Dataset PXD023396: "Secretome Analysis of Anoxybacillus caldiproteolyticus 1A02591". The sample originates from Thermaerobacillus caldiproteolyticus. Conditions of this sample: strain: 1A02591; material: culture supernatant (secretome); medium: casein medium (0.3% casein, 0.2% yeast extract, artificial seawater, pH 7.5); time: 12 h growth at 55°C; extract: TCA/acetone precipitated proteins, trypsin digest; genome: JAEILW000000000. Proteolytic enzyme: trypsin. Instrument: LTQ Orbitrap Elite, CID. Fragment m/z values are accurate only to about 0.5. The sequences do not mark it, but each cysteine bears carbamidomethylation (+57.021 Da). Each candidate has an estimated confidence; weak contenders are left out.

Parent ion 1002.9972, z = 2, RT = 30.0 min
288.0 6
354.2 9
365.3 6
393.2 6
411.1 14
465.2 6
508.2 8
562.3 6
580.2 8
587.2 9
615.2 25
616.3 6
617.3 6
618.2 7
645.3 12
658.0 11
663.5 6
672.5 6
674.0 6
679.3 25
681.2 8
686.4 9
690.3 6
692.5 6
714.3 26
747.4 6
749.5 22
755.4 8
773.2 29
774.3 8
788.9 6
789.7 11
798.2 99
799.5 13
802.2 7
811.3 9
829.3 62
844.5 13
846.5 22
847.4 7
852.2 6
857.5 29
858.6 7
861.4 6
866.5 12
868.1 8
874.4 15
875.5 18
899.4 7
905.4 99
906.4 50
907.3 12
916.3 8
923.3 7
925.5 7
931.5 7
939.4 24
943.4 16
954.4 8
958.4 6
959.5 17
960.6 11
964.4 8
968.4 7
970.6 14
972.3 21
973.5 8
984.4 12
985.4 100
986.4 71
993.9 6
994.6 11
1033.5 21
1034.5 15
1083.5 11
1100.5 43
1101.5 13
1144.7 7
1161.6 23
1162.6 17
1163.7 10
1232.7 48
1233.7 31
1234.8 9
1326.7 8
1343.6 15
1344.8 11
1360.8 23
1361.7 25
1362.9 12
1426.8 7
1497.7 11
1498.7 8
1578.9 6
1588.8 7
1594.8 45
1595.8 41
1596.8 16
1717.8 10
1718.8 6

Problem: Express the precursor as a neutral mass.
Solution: Neutral mass = 2 × (m/z − 1.00728) = 2003.980 Da.

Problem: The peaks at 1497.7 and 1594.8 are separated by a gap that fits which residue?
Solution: The observed gap, 97.1, agrees with the residue mass of proline (P), 97.1.

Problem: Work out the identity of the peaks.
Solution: 580.2 = y4; 679.3 = y5 +V; 905.4 = y7 +PE; 1033.5 = y8 +K; 1161.6 = y9 +Q; 1232.7 = y10 +A; 1360.8 = y11 +Q; 1497.7 = y12 +H; 749.5 = y12++; 1594.8 = y13 +P; 798.2 = y13++; 866.5 = y14++ +H; 411.1 = b4; 508.2 = b5 +P; 645.3 = b6 +H; 773.2 = b7 +Q; 844.5 = b8 +A; 972.3 = b9 +Q; 1100.5 = b10 +K; 1588.8 = b14; 1717.8 = b15 +E; 562.3 = y4-H2O; 788.9 = y13-H2O++; 393.2 = b4-H2O; 755.4 = b7-H2O; 954.4 = b9-H2O; 1083.5 = b10-NH3; 993.9 = p-H2O++; 774.3 = b7 iso1; 906.4 = y7 iso1; 973.5 = b9 iso1; 1034.5 = y8 iso1; 1101.5 = b10 iso1; 1162.6 = y9 iso1; 1233.7 = y10 iso1; 1498.7 = y12 iso1; 1595.8 = y13 iso1; 1718.8 = b15 iso1

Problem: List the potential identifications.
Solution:
#1 GSEHPHQAQKPEVYELR: 99%

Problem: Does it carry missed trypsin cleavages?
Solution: No site was missed.